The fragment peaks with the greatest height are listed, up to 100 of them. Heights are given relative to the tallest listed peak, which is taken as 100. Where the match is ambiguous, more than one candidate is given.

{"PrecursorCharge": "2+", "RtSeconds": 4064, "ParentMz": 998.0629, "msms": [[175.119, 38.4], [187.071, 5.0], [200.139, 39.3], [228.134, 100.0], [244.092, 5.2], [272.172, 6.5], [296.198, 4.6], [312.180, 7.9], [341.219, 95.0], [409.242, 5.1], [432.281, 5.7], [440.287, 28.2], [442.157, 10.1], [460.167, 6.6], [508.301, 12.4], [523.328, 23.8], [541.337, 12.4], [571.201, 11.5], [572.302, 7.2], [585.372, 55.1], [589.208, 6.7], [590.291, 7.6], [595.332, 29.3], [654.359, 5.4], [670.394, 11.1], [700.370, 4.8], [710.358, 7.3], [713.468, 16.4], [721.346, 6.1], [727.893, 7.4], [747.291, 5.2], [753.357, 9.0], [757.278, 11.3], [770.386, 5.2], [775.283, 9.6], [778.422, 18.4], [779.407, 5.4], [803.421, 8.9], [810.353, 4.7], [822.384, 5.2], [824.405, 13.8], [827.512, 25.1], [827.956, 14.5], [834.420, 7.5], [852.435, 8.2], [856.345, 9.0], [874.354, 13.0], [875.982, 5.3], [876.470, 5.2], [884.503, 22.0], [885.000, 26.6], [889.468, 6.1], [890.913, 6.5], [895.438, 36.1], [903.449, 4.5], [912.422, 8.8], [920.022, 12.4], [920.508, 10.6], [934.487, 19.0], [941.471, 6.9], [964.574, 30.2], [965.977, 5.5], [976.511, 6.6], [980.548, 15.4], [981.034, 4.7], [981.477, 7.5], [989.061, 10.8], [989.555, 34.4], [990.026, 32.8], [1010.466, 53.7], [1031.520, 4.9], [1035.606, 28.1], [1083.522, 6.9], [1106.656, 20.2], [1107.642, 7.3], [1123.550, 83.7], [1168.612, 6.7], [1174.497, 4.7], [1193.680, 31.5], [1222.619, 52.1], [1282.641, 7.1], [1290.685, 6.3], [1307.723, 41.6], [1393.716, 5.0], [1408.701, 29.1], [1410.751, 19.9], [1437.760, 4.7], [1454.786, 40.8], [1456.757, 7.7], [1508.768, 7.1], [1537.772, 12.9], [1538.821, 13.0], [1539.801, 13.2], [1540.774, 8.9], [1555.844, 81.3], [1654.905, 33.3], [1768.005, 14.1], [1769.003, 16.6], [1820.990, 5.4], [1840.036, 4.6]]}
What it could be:
#1 (+57.02)-VALVTFNSAAHNKPSLIR: 80%
#2 none of these: 20%
Peak identities: y1 at 175.119, y5 at 585.372, y6 at 713.468, y7 at 827.512, y8 at 964.574, y9 at 1035.606, y10 at 1106.656, y11 at 1193.680, y12 at 1307.723, y12++ at 654.359, y13 at 1454.786, y13++ at 727.893, y14 at 1555.844, y14++ at 778.422, y15 at 1654.905, y15++ at 827.956, y16 at 1768.005, y16++ at 884.503, y17++ at 920.022, b2 at 228.134, b3 at 341.219, b4 at 440.287, b5 at 541.337, b8 at 889.468, b11 at 1168.612, b12 at 1282.641, b13 at 1410.751, b17 at 1820.990, y12-NH3 at 1290.685, y13-NH3 at 1437.760, y14-NH3 at 1538.821, y16-NH3++ at 875.982, b5-H2O at 523.328, b6-H2O at 670.394, b13-NH3 at 1393.716, a2 at 200.139, parent-H2O++ at 989.061, parent-NH3++ at 989.555, y16++ isotope at 885.000, y16 isotope at 1769.003

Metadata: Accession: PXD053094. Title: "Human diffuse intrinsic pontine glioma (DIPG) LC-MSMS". Sample from Homo sapiens. Experimental condition: material: anti-Flag immunoprecipitate from whole-cell lysate; extract: Flag affinity pull-down, SDS-PAGE gel bands. The peptides result from digestion with trypsin. The measurements used Q Exactive HF as the mass spectrometer and HCD for fragmentation.